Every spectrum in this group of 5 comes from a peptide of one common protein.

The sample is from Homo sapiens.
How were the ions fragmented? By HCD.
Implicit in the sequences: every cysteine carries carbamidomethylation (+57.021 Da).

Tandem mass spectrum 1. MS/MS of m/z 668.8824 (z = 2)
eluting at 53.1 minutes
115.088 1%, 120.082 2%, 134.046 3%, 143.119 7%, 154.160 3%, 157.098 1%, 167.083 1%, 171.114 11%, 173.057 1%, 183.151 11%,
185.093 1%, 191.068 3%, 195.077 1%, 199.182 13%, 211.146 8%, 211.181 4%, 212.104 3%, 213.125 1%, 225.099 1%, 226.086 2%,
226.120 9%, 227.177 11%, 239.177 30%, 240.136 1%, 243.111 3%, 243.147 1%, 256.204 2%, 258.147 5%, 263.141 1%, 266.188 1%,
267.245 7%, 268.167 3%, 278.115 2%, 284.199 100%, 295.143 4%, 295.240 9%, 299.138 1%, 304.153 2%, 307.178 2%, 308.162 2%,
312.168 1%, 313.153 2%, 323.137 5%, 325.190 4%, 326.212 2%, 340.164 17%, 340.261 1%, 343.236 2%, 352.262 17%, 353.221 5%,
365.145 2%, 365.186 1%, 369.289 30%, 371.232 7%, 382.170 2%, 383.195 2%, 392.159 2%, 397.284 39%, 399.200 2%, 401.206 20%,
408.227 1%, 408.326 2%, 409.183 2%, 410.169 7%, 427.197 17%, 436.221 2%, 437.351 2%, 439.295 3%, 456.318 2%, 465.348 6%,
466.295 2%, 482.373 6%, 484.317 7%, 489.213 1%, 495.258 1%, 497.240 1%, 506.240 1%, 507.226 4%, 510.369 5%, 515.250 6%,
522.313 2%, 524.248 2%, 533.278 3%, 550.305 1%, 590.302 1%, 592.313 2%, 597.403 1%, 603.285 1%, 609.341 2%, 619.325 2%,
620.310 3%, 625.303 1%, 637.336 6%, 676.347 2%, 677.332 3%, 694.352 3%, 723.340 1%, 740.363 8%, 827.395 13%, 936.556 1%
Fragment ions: 284.199 (b3), 397.284 (b4), 369.289 (a4), 401.206 (y4), 340.164 (internal PQN), 427.197 (internal SPQN), 827.395 (y8), 171.114 (b2), 740.363 (y7), 143.119 (a2), 482.373 (a5), 515.250 (y5), 510.369 (b5), 325.190 (internal NPL), 295.143 (internal SPQ-H2O), 191.068 (y2), 134.046 (y1), 268.167 (internal PLG), 304.153 (y3), 256.204 (a3), 313.153 (internal SPQ), 383.195 (y4-H2O), 550.305 (internal PQNPL), 625.303 (y6-H2O), 266.188 (b3-H2O), 497.240 (y5-H2O), 723.340 (y7-NH3), 173.057 (y2-H2O), 936.556 (b9), 340.261 (internal LIL), 597.403 (b6)
Best hit: GLILISPQNPLGD
ID confidence: 99%
Lower-ranked matches: none in contention

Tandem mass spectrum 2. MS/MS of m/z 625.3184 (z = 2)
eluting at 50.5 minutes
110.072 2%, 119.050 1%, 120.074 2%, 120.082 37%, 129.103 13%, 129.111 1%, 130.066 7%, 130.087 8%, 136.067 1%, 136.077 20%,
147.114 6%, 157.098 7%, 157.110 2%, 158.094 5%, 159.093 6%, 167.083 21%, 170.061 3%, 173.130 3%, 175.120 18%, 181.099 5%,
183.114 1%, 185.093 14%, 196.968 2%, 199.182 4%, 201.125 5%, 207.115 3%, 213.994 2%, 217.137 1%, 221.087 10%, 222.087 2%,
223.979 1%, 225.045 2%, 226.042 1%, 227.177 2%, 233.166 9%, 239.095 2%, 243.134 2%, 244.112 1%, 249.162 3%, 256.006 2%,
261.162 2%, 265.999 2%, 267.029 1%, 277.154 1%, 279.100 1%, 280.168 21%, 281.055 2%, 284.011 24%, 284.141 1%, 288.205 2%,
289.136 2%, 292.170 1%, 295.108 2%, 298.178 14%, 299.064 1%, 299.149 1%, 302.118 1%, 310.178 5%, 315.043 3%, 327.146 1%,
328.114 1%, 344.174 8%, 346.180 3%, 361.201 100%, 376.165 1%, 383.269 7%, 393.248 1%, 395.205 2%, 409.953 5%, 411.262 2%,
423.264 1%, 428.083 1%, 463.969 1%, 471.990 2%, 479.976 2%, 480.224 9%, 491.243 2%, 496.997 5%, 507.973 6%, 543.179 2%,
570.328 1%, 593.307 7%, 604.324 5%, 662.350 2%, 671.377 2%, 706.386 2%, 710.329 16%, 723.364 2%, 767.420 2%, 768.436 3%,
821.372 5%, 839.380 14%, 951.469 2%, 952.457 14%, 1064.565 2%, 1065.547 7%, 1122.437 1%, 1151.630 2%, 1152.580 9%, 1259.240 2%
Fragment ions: 361.201 (y2), 280.168 (b3-H2O), 167.083 (b2-H2O), 136.077 (imm. Y), 175.120 (y1), 710.329 (y5), 298.178 (b3), 185.093 (b2), 952.457 (y7), 839.380 (y6), 1152.580 (y9), 344.174 (y2-NH3), 157.098 (a2), 1065.547 (y8), 383.269 (a4), 159.093 (imm. W), 821.372 (y6-H2O), 201.125 (internal SL), 158.094 (y1-NH3), 199.182 (internal LL-CO), 173.130 (internal SL-CO), 157.110 (y1-H2O), 243.134 (internal LQ[Deamidated]), 227.177 (internal LL), 411.262 (b4), 302.118 (internal DW), 393.248 (b4-H2O), 183.114 (internal SL-H2O)
Best hit: PSLLQ[Deamidated]YADWR
ID confidence: 99%
Lower-ranked matches: none in contention

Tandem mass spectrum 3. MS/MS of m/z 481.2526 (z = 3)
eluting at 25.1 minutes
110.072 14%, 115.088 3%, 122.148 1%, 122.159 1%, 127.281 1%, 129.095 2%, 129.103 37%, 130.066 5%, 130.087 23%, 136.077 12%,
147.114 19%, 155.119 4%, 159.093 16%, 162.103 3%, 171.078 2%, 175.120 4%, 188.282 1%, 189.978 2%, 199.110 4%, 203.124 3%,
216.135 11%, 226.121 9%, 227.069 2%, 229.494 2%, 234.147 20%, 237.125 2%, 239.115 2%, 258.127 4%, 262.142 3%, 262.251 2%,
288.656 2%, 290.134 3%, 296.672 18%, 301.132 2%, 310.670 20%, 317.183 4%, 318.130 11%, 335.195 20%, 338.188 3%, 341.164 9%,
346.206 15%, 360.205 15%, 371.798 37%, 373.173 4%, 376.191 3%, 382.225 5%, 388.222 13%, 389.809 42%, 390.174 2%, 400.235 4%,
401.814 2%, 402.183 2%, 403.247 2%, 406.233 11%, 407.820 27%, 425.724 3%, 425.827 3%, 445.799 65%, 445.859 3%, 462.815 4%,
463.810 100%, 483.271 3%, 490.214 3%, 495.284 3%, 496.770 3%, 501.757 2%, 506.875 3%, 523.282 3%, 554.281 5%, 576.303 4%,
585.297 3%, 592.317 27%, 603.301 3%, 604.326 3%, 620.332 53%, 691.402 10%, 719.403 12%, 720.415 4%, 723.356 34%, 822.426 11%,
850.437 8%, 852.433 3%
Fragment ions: 620.332 (b5), 129.103 (y1-H2O), 723.356 (y6), 592.317 (y5), 130.087 (y1-NH3), 234.147 (y2), 335.195 (y3), 310.670 (b5(2+)), 147.114 (y1), 159.093 (imm. W), 360.205 (b6(2+)), 110.072 (imm. H), 388.222 (y4-H2O), 719.403 (b6), 406.233 (y4), 822.426 (y7), 318.130 (internal MW), 216.135 (y2-H2O), 691.402 (a6), 226.121 (b2), 850.437 (b7), 382.225 (b3), 554.281 (b9(2+)), 258.127 (internal WA), 317.183 (y3-H2O), 338.188 (internal THV), 483.271 (b4), 603.301 (b5-NH3), 523.282 (internal QRTH), 425.724 (b7(2+)), 290.134 (internal MW-CO), 490.214 (internal MWAT), 239.115 (internal TH)
Best hit: PQRTHVMWATSK
ID confidence: 99%
Lower-ranked matches: none in contention

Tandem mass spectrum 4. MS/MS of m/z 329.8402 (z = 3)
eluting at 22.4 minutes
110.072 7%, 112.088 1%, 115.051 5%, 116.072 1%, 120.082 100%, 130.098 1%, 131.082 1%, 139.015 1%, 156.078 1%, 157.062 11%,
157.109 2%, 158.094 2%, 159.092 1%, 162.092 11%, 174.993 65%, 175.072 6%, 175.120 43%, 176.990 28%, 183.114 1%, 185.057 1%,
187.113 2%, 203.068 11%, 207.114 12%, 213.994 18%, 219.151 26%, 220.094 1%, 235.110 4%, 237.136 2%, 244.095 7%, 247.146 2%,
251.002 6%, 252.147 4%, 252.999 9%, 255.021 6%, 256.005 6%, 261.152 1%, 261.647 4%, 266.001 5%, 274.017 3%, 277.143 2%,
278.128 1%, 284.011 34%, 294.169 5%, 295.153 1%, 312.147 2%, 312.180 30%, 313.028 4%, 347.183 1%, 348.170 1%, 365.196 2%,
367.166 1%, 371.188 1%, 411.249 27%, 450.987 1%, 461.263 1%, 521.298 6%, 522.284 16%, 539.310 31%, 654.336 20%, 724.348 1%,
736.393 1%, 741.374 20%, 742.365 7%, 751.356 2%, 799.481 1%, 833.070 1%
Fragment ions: 120.082 (imm. F), 175.120 (y1), 539.310 (y4), 312.180 (y2), 411.249 (y3), 219.151 (a2), 654.336 (y5), 741.374 (y6), 522.284 (y4-NH3), 207.114 (internal FS-CO), 203.068 (internal SD), 110.072 (imm. H), 244.095 (internal DQ), 175.072 (internal SD-CO), 521.298 (y4-H2O), 294.169 (y2-H2O), 235.110 (internal FS), 261.647 (y4-NH3(2+)), 157.109 (y1-H2O), 237.136 (internal VH), 247.146 (b2), 365.196 (internal QVH), 158.094 (y1-NH3), 724.348 (y6-NH3), 295.153 (y2-NH3), 112.088 (imm. R-NH3), 371.188 (y6(2+)), 185.057 (internal SD-H2O)
Best hit: VFSDQVHR
ID confidence: 99%
Lower-ranked matches: none in contention

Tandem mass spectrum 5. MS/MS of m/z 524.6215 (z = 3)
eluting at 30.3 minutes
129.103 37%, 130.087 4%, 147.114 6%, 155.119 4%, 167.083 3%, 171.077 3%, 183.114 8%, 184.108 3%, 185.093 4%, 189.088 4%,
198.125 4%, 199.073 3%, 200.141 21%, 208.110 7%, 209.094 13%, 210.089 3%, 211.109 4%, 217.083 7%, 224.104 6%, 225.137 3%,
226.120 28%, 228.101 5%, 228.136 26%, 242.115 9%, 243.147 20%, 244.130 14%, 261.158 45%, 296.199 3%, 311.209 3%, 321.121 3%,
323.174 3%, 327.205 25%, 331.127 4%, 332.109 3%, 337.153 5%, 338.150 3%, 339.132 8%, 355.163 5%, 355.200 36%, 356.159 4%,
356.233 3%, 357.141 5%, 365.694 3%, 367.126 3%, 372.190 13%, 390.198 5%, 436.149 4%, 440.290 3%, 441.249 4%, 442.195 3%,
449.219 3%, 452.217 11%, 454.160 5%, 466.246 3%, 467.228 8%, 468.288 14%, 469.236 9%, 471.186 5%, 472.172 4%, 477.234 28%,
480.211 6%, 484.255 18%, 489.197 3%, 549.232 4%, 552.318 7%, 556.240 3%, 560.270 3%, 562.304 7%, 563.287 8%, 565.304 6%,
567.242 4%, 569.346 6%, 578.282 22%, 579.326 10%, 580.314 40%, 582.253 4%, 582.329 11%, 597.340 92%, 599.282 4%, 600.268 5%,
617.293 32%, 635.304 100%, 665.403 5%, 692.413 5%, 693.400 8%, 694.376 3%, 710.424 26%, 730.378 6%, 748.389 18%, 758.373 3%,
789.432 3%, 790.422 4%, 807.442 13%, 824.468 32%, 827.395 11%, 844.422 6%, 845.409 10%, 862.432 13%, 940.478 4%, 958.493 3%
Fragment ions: 635.304 (y6), 597.340 (b6), 261.158 (y2), 580.314 (b6-NH3), 129.103 (y1-H2O), 355.200 (internal PSGI), 824.468 (b8), 617.293 (y6-H2O), 477.234 (y4), 226.120 (b2-NH3), 228.136 (internal IN), 710.424 (b7), 578.282 (y5), 200.141 (internal IN-CO), 243.147 (b2), 484.255 (b5), 748.389 (y7), 244.130 (y2-NH3), 468.288 (internal PSGII), 372.190 (y3-H2O), 862.432 (y8), 807.442 (b8-NH3), 582.329 (internal PSGIIN), 845.409 (y8-NH3), 579.326 (b6-H2O), 242.115 (internal PSG), 467.228 (b5-NH3), 693.400 (b7-NH3), 217.083 (internal SE), 147.114 (y1), 730.378 (y7-H2O), 844.422 (y8-H2O), 569.346 (a6), 224.104 (internal PSG-H2O), 692.413 (b7-H2O), 390.198 (y3), 130.087 (y1-NH3), 185.093 (internal PS), 189.088 (internal TS), 356.159 (internal NPSG), 331.127 (internal SEN), 199.073 (internal SE-H2O), 323.174 (b3-NH3), 225.137 (b2-H2O), 171.077 (internal TS-H2O), 365.694 (y7-H2O(2+)), 560.270 (y5-H2O), 466.246 (b5-H2O), 167.083 (internal PS-H2O), 958.493 (y9-NH3)
Best hit: KNPSGIINLGTSENK
ID confidence: 99%
Lower-ranked matches: none in contention

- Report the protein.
  1-aminocyclopropane-1-carboxylate synthase-like protein 1 (ACCS, Q96QU6).

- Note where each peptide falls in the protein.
  KNPSGIINLGTSENK (93-107), PSLLQYADWR (127-136), GLILISPQNPLGD (250-262), PQRTHVMWATSK (312-323), VFSDQVHR (459-466).

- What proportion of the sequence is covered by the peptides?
  12% of the sequence (58 out of 501 residues).